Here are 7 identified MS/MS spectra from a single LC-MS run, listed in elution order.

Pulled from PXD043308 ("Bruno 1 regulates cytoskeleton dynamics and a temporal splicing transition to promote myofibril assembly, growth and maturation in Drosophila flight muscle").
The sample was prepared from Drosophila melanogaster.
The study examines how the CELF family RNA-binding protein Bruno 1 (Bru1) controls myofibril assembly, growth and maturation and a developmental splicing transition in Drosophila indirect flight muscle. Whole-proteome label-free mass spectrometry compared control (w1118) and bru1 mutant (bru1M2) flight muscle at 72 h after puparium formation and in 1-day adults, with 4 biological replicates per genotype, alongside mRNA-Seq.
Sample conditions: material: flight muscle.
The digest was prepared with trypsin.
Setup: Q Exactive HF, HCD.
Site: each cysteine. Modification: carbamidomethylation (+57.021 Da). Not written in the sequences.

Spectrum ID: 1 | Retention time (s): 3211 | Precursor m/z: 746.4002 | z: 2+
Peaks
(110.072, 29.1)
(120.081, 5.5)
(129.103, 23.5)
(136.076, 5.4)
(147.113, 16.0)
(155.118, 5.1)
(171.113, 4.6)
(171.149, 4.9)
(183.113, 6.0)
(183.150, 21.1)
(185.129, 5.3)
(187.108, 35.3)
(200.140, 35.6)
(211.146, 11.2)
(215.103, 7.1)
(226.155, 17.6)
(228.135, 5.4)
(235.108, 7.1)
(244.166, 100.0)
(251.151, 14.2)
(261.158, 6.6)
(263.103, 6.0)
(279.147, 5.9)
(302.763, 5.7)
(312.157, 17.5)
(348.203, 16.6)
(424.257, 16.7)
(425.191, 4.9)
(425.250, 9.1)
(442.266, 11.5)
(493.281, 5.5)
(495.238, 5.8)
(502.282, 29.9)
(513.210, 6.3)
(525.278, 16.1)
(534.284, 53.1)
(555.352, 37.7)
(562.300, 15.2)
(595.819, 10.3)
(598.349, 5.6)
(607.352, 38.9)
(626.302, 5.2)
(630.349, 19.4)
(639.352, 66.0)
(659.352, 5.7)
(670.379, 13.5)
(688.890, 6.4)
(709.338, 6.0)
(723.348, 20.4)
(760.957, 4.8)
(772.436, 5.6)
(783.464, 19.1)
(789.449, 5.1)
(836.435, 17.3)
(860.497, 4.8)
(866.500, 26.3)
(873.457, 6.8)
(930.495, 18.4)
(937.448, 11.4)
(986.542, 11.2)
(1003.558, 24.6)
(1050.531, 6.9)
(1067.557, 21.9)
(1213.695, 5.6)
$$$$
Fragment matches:
y1 147.113
y2 244.166
y4 442.266
y5 555.352
y6 670.379
y7 783.464
y8 930.495
y9 1067.557
y9(2+) 534.284
y11(2+) 639.352
y12(2+) 688.890
b2 215.103
b3 312.157
b5 562.300
b6 709.338
b8 937.448
b9 1050.531
y1-H2O 129.103
y2-H2O 226.155
y4-H2O 424.257
y8-CH4SO 866.500
y9-CH4SO 1003.558
y9-CH4SO(2+) 502.282
y9-H2O(2+) 525.278
y11-CH4SO 1213.695
y11-CH4SO(2+) 607.352
y11-H2O(2+) 630.349
a2 187.108
internal PI-CO 183.150
internal PI 211.146
internal IH 251.151
internal PIH 348.203
internal PIHM[+15.9949] 495.238
internal PIHM[+15.9949]ID 723.348
H immonium 110.072
First choice: DVPIHM[+15.9949]IDLPTPK
Reliability: 99%
Intensity explained: 79%; Bond coverage: 11 of 12; Order not fixed by the main ion series: P10-T11

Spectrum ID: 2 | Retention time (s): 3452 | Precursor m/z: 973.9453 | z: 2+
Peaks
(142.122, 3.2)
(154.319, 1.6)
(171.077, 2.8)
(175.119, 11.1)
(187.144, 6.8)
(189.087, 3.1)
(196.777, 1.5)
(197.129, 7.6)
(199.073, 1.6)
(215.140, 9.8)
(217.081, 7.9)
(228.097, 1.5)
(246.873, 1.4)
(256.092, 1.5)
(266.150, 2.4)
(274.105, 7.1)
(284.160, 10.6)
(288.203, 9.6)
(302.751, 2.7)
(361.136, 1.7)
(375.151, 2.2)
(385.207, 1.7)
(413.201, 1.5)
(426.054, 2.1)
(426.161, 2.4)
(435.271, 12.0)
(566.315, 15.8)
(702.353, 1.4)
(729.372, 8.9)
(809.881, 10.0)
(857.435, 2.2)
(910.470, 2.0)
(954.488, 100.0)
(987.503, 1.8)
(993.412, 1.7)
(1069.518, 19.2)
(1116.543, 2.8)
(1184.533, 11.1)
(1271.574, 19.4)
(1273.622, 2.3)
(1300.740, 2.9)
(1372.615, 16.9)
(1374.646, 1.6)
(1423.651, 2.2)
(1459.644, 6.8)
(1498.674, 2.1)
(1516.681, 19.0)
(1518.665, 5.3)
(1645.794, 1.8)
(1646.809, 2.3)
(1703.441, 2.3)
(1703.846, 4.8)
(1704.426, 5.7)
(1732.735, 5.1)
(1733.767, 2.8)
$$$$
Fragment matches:
y1 175.119
y2 288.203
y3 435.271
y4 566.315
y5 729.372
y6 857.435
y7 954.488
y8 1069.518
y9 1184.533
y10 1271.574
y11 1372.615
y12 1459.644
y13 1516.681
y15 1732.735
b2 215.140
b10 993.412
y13-H2O 1498.674
b2-H2O 197.129
b3-H2O 284.160
b4-H2O 413.201
a2 187.144
internal TS-H2O 171.077
internal TS 189.087
internal SE-H2O 199.073
internal SE 217.081
internal SEG-H2O 256.092
internal SEG 274.105
internal SEGS 361.136
internal TSEG 375.151
First choice: LTSEGSTSDDPQYMFLR
Reliability: 99%
Intensity explained: 82%; Bond coverage: 14 of 16; Order not fixed by the main ion series: L1-T2, S3-E4

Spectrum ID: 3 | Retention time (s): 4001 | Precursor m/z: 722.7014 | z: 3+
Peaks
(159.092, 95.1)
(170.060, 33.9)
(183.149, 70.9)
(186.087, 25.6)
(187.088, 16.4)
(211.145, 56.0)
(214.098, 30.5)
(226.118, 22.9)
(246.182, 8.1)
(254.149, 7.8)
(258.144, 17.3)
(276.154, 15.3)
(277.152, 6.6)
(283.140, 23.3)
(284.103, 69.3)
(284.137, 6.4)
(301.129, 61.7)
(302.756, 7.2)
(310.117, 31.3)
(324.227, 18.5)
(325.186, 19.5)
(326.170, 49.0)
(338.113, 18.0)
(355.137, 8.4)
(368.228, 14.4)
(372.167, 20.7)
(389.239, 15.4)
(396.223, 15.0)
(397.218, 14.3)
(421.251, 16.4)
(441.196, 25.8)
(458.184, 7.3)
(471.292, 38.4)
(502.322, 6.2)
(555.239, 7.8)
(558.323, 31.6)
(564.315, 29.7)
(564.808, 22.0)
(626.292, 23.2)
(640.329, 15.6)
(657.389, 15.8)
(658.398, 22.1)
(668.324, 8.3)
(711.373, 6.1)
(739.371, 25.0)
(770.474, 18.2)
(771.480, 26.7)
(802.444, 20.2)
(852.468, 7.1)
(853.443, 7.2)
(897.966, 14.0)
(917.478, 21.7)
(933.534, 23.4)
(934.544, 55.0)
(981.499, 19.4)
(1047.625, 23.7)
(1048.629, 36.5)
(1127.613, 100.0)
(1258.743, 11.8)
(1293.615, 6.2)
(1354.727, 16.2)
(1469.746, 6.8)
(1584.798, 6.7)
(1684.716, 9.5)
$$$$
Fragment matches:
y2 276.154
y3 389.239
y4 502.322
y6 802.444
y7 917.478
y9 1127.613
y9(2+) 564.315
y12 1354.727
y13 1469.746
y14 1584.798
y16(2+) 897.966
b2 301.129
b3 372.167
y2-H2O 258.144
y18-H2O(2+) 981.499
b2-NH3 284.103
b3-NH3 355.137
internal LPI 324.227
internal GGLP 325.186
internal PLD 326.170
internal PLDD 441.196
internal PLDDGG 555.239
internal PIDHY 626.292
internal PIDHYI 739.371
W immonium 159.092
First choice: WNAPLDDGGLPIDHYIIEK
Reliability: 99%
Intensity explained: 47%; Bond coverage: 11 of 18; Order not fixed by the main ion series: W1-N2, P4-L5, G8-L10, P11-I12, H14-Y15, E18-K19
Probable co-eluting peptide: ANPLLYLVSPQVK, 2+, precursor 721.42. Ions: b2 186.087, y2 246.182, b3 283.140, b4 396.223, y4 471.292, y5 558.323, y6 657.389, y7 770.474, y8 933.534

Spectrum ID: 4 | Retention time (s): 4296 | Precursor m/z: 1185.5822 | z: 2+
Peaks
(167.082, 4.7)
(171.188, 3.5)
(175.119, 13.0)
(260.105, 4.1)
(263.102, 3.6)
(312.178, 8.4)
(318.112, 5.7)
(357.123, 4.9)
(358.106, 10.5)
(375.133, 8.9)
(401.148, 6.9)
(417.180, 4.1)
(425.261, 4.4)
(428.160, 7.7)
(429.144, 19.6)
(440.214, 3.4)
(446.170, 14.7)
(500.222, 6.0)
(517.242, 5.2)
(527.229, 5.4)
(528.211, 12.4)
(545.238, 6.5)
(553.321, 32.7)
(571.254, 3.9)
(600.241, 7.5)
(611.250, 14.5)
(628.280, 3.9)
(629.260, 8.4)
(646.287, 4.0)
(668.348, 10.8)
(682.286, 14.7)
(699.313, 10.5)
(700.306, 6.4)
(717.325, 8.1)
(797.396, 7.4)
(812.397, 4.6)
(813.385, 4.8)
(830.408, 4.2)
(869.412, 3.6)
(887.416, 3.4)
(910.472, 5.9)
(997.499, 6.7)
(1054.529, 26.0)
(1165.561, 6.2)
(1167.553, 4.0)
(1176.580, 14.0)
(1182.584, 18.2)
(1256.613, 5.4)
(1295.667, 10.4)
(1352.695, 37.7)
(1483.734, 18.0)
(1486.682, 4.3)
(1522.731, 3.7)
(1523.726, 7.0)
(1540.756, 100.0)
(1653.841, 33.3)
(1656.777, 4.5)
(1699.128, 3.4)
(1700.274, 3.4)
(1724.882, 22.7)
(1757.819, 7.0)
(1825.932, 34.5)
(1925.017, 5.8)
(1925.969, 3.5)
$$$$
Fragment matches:
y1 175.119
y2 312.178
y3 425.261
y4 553.321
y5 668.348
y6 797.396
y7 910.472
y8 997.499
y9 1054.529
y10 1182.584
y11 1295.667
y12 1352.695
y13 1483.734
y14 1540.756
y15 1653.841
y16 1724.882
y17 1825.932
b2 260.105
b3 375.133
b4 446.170
b5 545.238
b6 646.287
b7 717.325
b8 830.408
y10-NH3 1165.561
y14-H2O 1522.731
y14-NH3 1523.726
b3-H2O 357.123
b3-NH3 358.106
b4-H2O 428.160
b4-NH3 429.144
b5-H2O 527.229
b5-NH3 528.211
b6-H2O 628.280
b6-NH3 629.260
b7-H2O 699.313
b7-NH3 700.306
b8-H2O 812.397
b8-NH3 813.385
b9-H2O 869.412
a5 517.242
prec-H2O(2+) 1176.580
internal MDA 318.112
internal MDAV 417.180
First choice: QMDAVTAIGMGLQGSLEDQLHR
Reliability: 99%
Intensity explained: 84%; Bond coverage: 20 of 21; Order not fixed by the main ion series: Q1-M2

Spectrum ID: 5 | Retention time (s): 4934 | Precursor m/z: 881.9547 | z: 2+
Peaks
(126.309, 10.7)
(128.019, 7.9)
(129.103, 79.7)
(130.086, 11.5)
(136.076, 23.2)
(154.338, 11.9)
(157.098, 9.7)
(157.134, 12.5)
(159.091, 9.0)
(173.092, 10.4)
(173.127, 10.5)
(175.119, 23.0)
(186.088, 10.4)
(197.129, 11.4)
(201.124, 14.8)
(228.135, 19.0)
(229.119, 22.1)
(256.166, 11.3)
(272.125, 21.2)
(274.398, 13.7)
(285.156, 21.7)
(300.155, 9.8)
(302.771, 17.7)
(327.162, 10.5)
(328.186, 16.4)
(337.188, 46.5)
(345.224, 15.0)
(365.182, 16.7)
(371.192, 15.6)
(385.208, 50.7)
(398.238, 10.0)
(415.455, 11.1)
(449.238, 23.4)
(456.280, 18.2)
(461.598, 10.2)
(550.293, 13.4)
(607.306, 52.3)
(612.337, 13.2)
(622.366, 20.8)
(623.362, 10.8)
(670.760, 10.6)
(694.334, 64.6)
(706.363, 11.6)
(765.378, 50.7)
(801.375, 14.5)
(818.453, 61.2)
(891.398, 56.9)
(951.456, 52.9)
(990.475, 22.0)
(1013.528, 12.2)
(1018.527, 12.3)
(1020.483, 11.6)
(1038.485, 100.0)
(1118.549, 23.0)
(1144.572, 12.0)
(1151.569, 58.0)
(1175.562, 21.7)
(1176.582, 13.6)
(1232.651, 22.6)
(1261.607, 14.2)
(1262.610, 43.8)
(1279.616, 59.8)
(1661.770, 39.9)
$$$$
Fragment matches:
y4 449.238
y6 607.306
y7 694.334
y8 765.378
y9 951.456
y10 1038.485
y11 1151.569
y12 1279.616
b2 229.119
b3 328.186
b4 385.208
b6 612.337
y1-H2O 129.103
y1-NH3 130.086
y10-H2O 1020.483
y12-H2O 1261.607
y12-NH3 1262.610
a2 201.124
internal VG 157.098
internal VQ 228.135
internal VGV 256.166
internal DVG 272.125
internal GVQ 285.156
internal DVGV 371.192
internal GVQL 398.238
W immonium 159.091
First choice: LDVGVQLSWASGTSNTK
Reliability: 99%
Intensity explained: 56%; Bond coverage: 11 of 16; Order not fixed by the main ion series: L1-D2, G12-T13, S14-K17

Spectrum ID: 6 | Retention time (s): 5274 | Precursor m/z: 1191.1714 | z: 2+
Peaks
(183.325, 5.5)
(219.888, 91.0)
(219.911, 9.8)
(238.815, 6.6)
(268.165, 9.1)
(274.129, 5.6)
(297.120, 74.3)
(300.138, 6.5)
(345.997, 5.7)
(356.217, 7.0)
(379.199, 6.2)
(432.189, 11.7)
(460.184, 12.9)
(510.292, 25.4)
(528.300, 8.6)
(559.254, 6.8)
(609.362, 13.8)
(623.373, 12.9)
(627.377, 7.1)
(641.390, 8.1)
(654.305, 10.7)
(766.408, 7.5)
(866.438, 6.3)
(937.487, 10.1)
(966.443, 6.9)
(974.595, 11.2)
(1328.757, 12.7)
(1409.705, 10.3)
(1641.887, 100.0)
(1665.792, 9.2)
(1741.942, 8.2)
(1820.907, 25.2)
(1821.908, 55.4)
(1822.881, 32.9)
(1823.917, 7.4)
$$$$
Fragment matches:
y10 974.595
y14 1328.757
y17 1641.887
b3 356.217
b5 528.300
b6 641.390
b5-H2O 510.292
b6-H2O 623.373
First choice: IELATLVPSEPAADAVGAIAVVFK
Reliability: 90%
Intensity explained: 29%; Bond coverage: 6 of 23; Order not fixed by the main ion series: I1-L3, A4-T5, P8-E10, P11-D14, A15-K24

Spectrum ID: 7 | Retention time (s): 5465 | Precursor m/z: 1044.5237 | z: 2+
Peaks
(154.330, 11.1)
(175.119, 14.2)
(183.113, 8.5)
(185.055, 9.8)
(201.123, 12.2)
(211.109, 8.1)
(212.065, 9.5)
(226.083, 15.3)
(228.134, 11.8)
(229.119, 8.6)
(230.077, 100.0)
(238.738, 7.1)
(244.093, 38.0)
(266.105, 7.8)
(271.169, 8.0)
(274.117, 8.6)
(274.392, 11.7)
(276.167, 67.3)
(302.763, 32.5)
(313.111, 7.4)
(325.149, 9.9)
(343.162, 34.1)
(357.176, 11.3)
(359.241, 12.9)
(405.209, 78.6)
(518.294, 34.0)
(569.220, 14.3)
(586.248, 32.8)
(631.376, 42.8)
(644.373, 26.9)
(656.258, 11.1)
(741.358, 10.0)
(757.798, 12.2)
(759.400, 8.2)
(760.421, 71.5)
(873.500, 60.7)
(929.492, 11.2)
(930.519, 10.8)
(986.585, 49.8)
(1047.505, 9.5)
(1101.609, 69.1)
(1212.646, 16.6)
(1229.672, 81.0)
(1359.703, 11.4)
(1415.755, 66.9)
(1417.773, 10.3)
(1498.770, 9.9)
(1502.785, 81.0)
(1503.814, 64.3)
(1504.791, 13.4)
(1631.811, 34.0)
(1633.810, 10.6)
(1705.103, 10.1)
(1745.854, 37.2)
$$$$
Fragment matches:
y1 175.119
y2 276.167
y3 405.209
y4 518.294
y5 631.376
y6 760.421
y7 873.500
y8 986.585
y9 1101.609
y10 1229.672
y11 1415.755
y12 1502.785
y13 1631.811
y14 1745.854
b2 230.077
b3 343.162
b5 586.248
y10-NH3 1212.646
b2-H2O 212.065
b3-H2O 325.149
b5-NH3 569.220
b6-NH3 656.258
internal DL-CO 201.123
internal NE-H2O 226.083
internal NL 228.134
internal DL 229.119
internal NE 244.093
internal SW 274.117
internal LNE 357.176
First choice: DNLNESWQDLLELIETR
Reliability: 90%
Intensity explained: 77%; Bond coverage: 15 of 16; Order not fixed by the main ion series: D1-N2